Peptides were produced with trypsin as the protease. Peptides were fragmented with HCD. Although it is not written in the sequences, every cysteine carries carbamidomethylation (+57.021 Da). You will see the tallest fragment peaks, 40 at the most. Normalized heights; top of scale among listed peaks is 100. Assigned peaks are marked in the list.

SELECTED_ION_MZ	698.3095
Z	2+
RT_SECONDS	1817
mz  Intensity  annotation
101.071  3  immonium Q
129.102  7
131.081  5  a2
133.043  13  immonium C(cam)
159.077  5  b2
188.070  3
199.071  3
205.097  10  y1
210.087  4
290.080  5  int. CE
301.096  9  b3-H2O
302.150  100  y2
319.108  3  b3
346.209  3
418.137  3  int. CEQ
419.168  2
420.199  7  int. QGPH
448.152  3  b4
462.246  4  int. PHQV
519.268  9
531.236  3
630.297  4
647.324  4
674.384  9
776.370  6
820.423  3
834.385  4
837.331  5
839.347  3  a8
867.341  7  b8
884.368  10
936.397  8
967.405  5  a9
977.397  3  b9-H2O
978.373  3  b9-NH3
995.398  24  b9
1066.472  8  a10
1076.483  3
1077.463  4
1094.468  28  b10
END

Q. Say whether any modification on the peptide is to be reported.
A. No, none to report.

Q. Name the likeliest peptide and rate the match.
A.
1. GTCEQGPHQVPW - 99%

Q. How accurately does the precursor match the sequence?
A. +0.5 ppm, based on a calculated m/z of 698.3091.

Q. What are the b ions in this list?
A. b2, b3, b4, b8, b9 and b10.

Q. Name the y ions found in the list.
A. y1 and y2.